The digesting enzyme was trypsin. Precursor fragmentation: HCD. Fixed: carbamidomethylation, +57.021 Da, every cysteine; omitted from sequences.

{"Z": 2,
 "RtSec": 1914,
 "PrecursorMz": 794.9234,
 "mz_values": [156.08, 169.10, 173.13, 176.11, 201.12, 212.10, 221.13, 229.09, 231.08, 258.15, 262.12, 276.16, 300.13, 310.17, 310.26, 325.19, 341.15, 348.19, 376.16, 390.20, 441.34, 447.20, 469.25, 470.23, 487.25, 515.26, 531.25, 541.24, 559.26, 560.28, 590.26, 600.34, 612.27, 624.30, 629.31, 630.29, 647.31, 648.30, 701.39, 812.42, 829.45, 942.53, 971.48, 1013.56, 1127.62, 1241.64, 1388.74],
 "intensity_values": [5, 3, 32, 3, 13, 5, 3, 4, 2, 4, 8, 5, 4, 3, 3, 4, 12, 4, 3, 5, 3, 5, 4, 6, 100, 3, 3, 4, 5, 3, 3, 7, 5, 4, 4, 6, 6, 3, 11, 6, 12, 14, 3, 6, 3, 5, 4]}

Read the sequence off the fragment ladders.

Neutral precursor mass: 1587.832 Da, from m/z 794.9234 at charge 2+.

y series from the C-terminal end, starting value H2O + H+ (19.018):
y2 276.16: +257.14 = a gap, perhaps E + K, or R + T
y3 390.20: +114.04 = N
y4 487.25: +97.05 = P
y5 600.34: +113.09 = L/I
y6 701.39: +101.05 = T
y7 829.45: +128.06 = Q
y8 942.53: +113.08 = L/I
y9 1013.56: +71.03 = A
y10 1127.62: +114.06 = N
y12 1388.74: +261.12 = a gap, perhaps F + N
Mass difference, last y ion to MH+: 200.10 = a gap, perhaps A + E, or L/I + S, or T + V

Reading the b ions from the N-terminus, with a proton (1.007) as the start:
b2 201.12: +200.11 = a gap, perhaps L/I + S, or T + V
b3 348.19: +147.07 = F
b? 647.31: +299.12 = an unread stretch

Between the cleavages of b 348.19 and y 1127.62, by the precursor mass: 114.04 = N

Result: (200.11 Da)FNNALQTLPN(257.14 Da), incomplete where a mass is shown. Leu and Ile weigh the same, so both are written L.

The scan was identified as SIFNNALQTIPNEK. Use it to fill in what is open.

200.11 = SI (calculated 200.116)
257.14 = EK (calculated 257.138)
The whole peptide comes to 1587.826 Da, against 1587.832 measured.

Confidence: almost certain, 99%
Fragment annotation: y2 +EK = 276.16; y3 +N = 390.20; y4 +P = 487.25; y5 +I = 600.34; y6 +T = 701.39; y7 +Q = 829.45; y8 +L = 942.53; y9 +A = 1013.56; y10 +N = 1127.62; y11 +N = 1241.64; y12 +F = 1388.74; b2 +SI = 201.12; b3 +F = 348.19; b6 +NNA = 647.31; y2-H2O = 258.15; y4-H2O = 469.25; y4-NH3 = 470.23; y7-NH3 = 812.42; b5-NH3 = 559.26; b6-H2O = 629.31; b6-NH3 = 630.29; b9-H2O = 971.48; a2 = 173.13; internal PN = 212.10; internal NN = 229.09; internal FN = 262.12; internal NNA = 300.13; internal IPN = 325.19; internal PNE = 341.15; internal FNNA = 447.20